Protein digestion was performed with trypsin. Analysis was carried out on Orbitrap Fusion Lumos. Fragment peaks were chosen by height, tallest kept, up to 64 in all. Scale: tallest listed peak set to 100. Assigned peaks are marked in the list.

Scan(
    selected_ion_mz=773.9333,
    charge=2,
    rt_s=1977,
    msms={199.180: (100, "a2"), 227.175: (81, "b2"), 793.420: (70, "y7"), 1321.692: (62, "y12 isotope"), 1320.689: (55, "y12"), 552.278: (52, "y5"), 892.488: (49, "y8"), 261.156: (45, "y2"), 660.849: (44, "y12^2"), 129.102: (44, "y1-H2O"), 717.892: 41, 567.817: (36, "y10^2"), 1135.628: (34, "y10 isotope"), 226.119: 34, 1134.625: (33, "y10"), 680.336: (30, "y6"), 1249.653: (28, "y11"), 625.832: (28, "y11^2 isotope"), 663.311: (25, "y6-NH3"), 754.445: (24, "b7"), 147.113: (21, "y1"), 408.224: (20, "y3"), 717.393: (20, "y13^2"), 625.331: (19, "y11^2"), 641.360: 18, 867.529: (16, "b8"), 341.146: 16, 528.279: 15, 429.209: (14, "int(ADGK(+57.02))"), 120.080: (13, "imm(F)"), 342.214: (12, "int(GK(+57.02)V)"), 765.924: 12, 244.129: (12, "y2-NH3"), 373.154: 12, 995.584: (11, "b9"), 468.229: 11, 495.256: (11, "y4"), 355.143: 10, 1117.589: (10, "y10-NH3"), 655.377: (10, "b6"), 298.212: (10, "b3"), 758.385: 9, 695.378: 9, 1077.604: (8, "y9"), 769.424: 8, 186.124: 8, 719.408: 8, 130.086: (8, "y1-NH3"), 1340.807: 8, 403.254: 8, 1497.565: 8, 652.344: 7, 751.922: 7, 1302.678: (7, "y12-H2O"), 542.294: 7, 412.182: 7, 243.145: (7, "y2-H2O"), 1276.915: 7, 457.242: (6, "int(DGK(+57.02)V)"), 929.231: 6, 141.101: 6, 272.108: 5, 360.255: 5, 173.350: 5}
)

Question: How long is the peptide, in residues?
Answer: Its length is 14 residues.

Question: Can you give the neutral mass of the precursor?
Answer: 1545.852 Da, i.e. (m/z − 1.00728) × 2.

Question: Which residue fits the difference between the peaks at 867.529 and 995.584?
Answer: For a gap of 128.055, the match is glutamine (Q), with residue mass 128.059.

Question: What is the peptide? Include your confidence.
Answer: ILADGK(+57.02)VLQGSFNK [90%]

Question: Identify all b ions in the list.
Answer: b2, b3, b6, b7, b8 and b9.

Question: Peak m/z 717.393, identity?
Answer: The ion at m/z 717.393 is y13^2, corresponding to the last 13 residues (LADGKVLQGSFNK), charge 2+.

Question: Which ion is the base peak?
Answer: m/z 199.180 corresponds to a2, i.e. the first 2 residues (IL), charge 1+, minus CO.

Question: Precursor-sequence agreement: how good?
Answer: +0.4 ppm, based on a calculated m/z of 773.9330.